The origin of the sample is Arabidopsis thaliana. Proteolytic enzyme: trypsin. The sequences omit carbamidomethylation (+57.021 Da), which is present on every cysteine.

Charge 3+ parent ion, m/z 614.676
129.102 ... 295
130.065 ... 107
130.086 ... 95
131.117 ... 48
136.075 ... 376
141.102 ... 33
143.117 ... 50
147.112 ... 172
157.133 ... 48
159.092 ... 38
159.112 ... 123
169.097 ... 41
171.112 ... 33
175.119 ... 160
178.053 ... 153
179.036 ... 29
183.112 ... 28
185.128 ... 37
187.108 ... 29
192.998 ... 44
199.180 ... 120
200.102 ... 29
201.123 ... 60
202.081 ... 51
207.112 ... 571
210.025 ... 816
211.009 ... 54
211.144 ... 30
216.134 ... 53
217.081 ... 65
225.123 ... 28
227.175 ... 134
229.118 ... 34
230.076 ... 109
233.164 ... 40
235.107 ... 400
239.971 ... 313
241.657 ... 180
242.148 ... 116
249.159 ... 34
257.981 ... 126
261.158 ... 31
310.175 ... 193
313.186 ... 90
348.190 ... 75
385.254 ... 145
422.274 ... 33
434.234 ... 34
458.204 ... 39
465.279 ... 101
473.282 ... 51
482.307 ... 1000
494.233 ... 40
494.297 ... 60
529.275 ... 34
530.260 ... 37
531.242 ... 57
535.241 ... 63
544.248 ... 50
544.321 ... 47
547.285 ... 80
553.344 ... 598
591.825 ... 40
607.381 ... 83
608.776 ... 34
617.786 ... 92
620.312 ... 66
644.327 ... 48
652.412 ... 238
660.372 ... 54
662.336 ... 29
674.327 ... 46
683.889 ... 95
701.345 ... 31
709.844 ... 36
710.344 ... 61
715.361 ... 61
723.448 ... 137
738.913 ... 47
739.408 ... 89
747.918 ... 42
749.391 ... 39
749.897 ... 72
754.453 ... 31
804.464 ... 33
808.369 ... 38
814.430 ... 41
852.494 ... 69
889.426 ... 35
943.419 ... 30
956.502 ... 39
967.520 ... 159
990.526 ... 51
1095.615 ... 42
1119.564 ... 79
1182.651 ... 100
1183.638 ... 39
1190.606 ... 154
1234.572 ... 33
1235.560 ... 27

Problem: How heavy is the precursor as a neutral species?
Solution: With 1.00728 as the proton mass, (m/z − 1.00728) × 3 = 1841.006 Da.

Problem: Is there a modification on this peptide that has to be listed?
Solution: Nope.

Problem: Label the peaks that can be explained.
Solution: y1 (175.119), y3 (385.254), y4 (482.307), y4(2+) (241.657), y5 (553.344), y6 (652.412), y7 (723.448), y8 (852.494), y9 (967.520), y10 (1095.615), y11 (1182.651), y11(2+) (591.825), y13(2+) (683.889), y14(2+) (747.918), y15(2+) (804.464), b2 (235.107), b3 (348.190), b5 (547.285), b6 (660.372), b9 (990.526), b10 (1119.564), b11 (1190.606), y4-17 (465.279), y14-18(2+) (738.913), y14-17(2+) (739.408), b5-18 (529.275), b5-17 (530.260), a2 (207.112), int AP-28 (141.102), int AV-28 (143.117), int AI-28 (157.133), int AP (169.097), int AV (171.112), int IS-18 (183.112), int AI (185.128), int QA (200.102), int IS (201.123), int PL (211.144), int SK (216.134), int FL-28 (233.164), int LQ (242.148), int FL (261.158), int LQA (313.186)

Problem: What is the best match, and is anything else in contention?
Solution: SFLQAISKDEAVAPPLR
Probability correct: 99%

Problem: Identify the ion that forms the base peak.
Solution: The signal at m/z 482.307 corresponds to y4, namely the last 4 residues (PPLR), charge 1+.

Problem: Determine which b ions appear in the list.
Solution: b2, b3, b5, b6, b9, b10 and b11.